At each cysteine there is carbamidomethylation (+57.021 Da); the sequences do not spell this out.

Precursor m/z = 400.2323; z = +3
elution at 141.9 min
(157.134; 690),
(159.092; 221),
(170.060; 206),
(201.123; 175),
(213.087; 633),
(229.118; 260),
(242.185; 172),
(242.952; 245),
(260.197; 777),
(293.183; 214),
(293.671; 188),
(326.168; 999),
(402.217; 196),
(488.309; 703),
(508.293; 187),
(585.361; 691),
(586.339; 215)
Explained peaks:
m/z 326.168: int(PDL)
m/z 260.197: y2
m/z 488.309: y4
m/z 585.361: y5
m/z 157.134: a2
m/z 213.087: int(PD)
m/z 229.118: int(DL)
m/z 159.092: imm. W
m/z 293.183: y5^2
m/z 201.123: int(DL-CO)
m/z 242.185: y2-H2O
Peptide candidates: {"ALKDWPDLLK": "probable, 90%"}
Modifications: none | Precursor mass error: -0.6 ppm | Share of listed intensity explained: 82% | Protein match: Thiosulfate-binding protein (cysP, Q9I3L9) | Position in protein: 130-139 | Measured neutral mass: 1197.675 Da

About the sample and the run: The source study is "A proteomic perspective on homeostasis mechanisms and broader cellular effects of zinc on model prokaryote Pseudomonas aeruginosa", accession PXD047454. The sample originates from Pseudomonas aeruginosa PAO1. The sample: material: cells; medium: M9 minimal medium; time: 16 h (mid-log phase). The digest was prepared with trypsin. The mass spectrometer used for acquisition was Q Exactive.